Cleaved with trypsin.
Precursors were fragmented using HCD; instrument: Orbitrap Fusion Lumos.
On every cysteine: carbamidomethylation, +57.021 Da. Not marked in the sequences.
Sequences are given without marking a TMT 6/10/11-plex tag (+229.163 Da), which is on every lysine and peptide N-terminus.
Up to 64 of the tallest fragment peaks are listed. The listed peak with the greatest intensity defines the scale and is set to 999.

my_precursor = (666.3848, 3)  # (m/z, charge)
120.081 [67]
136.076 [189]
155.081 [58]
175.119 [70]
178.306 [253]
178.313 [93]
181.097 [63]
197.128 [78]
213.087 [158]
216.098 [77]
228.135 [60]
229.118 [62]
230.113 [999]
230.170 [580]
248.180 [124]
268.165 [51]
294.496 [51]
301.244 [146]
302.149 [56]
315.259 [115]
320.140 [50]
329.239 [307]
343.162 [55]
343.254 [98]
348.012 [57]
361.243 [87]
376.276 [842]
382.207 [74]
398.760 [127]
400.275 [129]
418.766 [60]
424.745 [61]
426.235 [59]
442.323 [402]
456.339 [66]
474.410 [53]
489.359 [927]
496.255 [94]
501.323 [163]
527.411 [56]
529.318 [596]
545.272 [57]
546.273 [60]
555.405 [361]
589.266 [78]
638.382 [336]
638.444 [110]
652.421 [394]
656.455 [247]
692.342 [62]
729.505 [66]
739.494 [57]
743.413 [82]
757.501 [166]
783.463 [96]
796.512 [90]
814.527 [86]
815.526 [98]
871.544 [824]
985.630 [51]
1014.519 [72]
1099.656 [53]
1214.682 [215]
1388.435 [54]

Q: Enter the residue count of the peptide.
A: 14 residues.

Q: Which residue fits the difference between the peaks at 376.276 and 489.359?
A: With a residue mass of 113.084, leucine or isoleucine (L/I) matches the gap of 113.083.

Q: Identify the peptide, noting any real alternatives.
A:
  VILTTGGIDDMYLK - high

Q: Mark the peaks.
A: 136.076 Imm-Y; 216.098 int TGG; 228.135 int GGI; 229.118 int ID; 230.170 intact tag; 301.244 a1; 329.239 b1; 343.162 int GGID; 376.276 y1; 442.323 b2; 489.359 y2; 527.411 a3; 555.405 b3; 638.444 b4-H2O; 652.421 y3; 656.455 b4; 729.505 a5; 739.494 b5-H2O; 757.501 b5; 783.463 y4; 796.512 b6-H2O; 814.527 b6; 871.544 b7; 1099.656 b9; 1214.682 b10

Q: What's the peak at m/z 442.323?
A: m/z: 442.323 | Ion: b2 | Description: the first 2 residues (VI), charge 1+

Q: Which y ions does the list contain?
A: y1, y2, y3 and y4.